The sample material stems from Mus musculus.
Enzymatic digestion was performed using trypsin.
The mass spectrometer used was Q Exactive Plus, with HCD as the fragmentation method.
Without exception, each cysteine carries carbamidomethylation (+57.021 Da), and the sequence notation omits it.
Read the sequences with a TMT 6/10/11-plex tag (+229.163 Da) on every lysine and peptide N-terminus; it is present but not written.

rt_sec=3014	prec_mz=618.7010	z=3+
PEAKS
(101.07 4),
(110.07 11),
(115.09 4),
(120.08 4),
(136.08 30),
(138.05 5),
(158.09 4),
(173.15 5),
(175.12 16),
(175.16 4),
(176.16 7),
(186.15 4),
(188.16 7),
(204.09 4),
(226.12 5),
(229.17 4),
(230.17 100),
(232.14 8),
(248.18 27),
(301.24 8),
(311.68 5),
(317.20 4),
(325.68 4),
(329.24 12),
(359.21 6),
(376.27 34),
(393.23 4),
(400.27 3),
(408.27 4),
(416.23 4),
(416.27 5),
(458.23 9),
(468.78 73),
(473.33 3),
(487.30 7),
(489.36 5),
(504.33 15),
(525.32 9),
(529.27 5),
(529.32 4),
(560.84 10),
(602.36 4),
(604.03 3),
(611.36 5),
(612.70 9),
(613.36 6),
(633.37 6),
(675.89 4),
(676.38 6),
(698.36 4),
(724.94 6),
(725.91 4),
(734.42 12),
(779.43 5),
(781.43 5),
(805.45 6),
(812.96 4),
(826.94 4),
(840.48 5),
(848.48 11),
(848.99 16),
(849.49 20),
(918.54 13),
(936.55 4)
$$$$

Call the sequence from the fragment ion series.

Taking the precursor at m/z 618.7010 with its charge of 3+, we get a neutral mass of 1853.081 Da.

y ladder, read from the C-terminal end, beginning with water plus a proton (19.018):
y1 376.27: +357.25 = K(+229.16)
y2 504.33: +128.06 = Q
y3 633.37: +129.04 = E
y4 734.42: +101.05 = T
y5 805.45: +71.03 = A
y6 918.54: +113.09 = L/I
From the final y ion to the full peptide (MH+): 935.55 = a gap of unknown composition

b-ion series, N-terminus onward, starting at 1.007 (a proton):
b1 393.23: +392.22 = Y with the terminal +229.16
b? 936.55: +543.32 = a gap that fits K(+229.16) + W (order open)

Together the steps give Y{543.32}LATEQK, with each open stretch written as its mass. L = Leu or Ile.

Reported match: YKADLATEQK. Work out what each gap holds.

- K(tmt)AD: calculated 543.322, observed 543.32
Calculated mass 1853.087 Da; observed 1853.081 Da.

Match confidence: 0.99
Fragment matches:
376.27,y1
504.33,y2
633.37,y3
734.42,y4
805.45,y5
918.54,y6
393.23,b1
936.55,b4
468.78,b4^2+
525.32,b5^2+
560.84,b6^2+
611.36,b7^2+
675.89,b8^2+
487.30,y2-NH3
602.36,b7-H2O^2+
612.70,precursor-H2O^3+
101.07,immonium Q
136.08,immonium Y
230.17,intact tag
676.38,b8^2+ 13C